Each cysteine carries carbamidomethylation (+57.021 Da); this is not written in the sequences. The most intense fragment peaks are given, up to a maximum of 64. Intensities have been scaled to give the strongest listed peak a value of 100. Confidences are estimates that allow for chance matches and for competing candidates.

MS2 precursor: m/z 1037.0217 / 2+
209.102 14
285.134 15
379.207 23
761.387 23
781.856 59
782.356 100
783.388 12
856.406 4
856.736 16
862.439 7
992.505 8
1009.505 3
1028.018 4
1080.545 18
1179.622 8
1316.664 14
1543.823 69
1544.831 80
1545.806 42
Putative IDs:
1. HFLETQHVAFTPGLDFGR as its M+1 isotope [0.90]
Modifications: none
Backbone bonds with an ion: 9 of 17
Neutral mass: 2072.029 Da (M+1 peak)
Marked peaks:
y3	379.207
y7	761.387
y8	862.439
y9	1009.505
y10	1080.545
y11	1179.622
y12	1316.664
y14	1545.806
b2	285.134
b8	992.505
p-NH3^2	1028.018

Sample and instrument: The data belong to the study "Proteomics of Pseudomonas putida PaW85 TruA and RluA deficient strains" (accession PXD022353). The sample was taken from Pseudomonas putida KT2440. Conditions of this sample: strain: PaW85 (KT2440 isogenic); material: whole cells; genotype: wild type; medium: M9 glucose + casamino acids; time: mid-log phase. The proteins underwent trypsin digestion. The measurements were made on LTQ Orbitrap XL.